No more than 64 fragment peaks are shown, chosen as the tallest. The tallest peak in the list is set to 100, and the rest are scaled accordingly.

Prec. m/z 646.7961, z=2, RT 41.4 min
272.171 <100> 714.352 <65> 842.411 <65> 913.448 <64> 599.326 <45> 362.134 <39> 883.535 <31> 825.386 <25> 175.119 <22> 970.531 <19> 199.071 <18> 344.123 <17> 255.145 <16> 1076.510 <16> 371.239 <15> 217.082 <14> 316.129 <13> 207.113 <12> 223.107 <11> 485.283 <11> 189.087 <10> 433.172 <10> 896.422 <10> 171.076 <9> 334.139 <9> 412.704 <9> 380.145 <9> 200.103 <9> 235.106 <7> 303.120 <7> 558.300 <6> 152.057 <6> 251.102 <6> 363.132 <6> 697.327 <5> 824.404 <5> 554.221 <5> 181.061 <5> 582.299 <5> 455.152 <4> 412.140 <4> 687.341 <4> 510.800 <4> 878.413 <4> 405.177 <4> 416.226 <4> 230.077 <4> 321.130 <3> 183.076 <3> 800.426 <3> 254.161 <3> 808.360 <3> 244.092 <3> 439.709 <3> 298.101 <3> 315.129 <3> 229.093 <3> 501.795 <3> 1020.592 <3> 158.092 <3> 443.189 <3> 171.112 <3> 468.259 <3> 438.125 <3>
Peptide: ESYAQDNNVPR
Match confidence: secure, 99%
PTMs: none | Error: -1.3 ppm | Explained intensity: 77% | Cleavages seen: 9 of 10 | From protein: Ribonuclease D (rnd, Q5LRG1) | Residues: 227-237 | Organism: Ruegeria pomeroyi | Residues the ladder does not order: E1-S2
Annotated peaks: 158.092: y(1)-NH3 | 175.119: y(1) | 189.087: a(2) | 199.071: b(2)-H2O | 200.103: internal AQ | 207.113: internal YA-CO | 217.082: b(2) | 223.107: internal SY-CO | 229.093: internal NN | 230.077: internal DN | 235.106: internal YA | 244.092: internal QD | 251.102: internal SY | 254.161: y(2)-H2O | 255.145: y(2)-NH3 | 272.171: y(2) | 315.129: internal AQD | 362.134: b(3)-H2O | 371.239: y(3) | 380.145: b(3) | 412.704: y(7)-H2O++ | 433.172: b(4)-H2O | 443.189: internal DNNV | 468.259: y(4)-NH3 | 485.283: y(4) | 582.299: y(5)-NH3 | 599.326: y(5) | 697.327: y(6)-NH3 | 714.352: y(6) | 824.404: y(7)-H2O | 825.386: y(7)-NH3 | 842.411: y(7) | 896.422: y(8)-NH3 | 913.448: y(8) | 1076.510: y(9)

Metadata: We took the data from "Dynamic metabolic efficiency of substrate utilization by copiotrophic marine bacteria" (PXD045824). The study covers Alteromonas macleodii and Ruegeria pomeroyi DSS-3. The sample: strain: DSS-3; material: cells; medium: glucose + acetate. Digestion: trypsin. These spectra were measured on Orbitrap Fusion.